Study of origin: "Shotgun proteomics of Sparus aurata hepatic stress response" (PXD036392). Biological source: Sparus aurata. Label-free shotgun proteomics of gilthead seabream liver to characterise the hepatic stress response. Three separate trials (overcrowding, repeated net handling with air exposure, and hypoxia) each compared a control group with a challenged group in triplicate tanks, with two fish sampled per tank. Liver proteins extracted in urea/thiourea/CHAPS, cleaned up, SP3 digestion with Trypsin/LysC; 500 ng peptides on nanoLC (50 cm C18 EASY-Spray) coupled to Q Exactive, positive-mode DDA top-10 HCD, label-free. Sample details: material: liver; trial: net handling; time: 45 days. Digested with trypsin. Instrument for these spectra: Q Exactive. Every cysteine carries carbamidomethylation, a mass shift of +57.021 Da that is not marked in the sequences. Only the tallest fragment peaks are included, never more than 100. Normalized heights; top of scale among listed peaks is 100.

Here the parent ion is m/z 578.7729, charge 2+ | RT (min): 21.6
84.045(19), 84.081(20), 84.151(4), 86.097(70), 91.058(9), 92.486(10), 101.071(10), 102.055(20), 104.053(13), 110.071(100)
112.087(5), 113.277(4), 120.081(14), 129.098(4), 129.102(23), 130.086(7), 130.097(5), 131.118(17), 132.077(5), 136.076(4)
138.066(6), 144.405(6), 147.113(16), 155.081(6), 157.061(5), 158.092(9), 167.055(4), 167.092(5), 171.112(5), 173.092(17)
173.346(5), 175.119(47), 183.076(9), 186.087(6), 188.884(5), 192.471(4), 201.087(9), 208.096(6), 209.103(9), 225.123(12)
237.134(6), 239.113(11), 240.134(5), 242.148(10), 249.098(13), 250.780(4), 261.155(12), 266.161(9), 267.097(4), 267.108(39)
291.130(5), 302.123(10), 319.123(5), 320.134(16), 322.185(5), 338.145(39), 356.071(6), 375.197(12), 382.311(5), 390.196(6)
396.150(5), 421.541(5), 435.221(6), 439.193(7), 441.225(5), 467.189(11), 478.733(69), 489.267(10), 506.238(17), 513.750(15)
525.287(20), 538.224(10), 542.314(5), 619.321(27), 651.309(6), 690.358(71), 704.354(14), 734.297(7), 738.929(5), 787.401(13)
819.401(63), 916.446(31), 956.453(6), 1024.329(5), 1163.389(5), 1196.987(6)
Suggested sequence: AEHEALMAER
Posterior probability: 0.99
Also possible: none
PTMs: none
Formula: C47H77N15O17S
Precursor error: -2.6 ppm
Explained intensity: 61%
Backbone bonds with an ion: 7 of 9
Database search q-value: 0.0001
Source protein: threonine--tRNA ligase (TARS1, A0A671XAR7)
Location: 117-126
Taxon: Sparus aurata
Measured neutral mass: 1155.531 Da
Order not fixed by the main ion series: A1-E2, A8-E9
Interpreted peaks:
175.12 y1
375.20 y3
506.24 y4
619.32 y5
690.36 y6
819.40 y7
956.45 y8
478.73 y8(2+)
201.09 b2
338.15 b3
467.19 b4
538.22 b5
651.31 b6
158.09 y1-NH3
183.08 b2-H2O
320.13 b3-H2O
173.09 a2
439.19 a4
239.11 EH-CO internal
249.10 EH-H2O internal
267.11 EH internal
396.15 EHE internal
84.05 immonium E-H2O
86.10 immonium L/I
102.06 immonium E
104.05 immonium M
110.07 immonium H
112.09 immonium R-NH3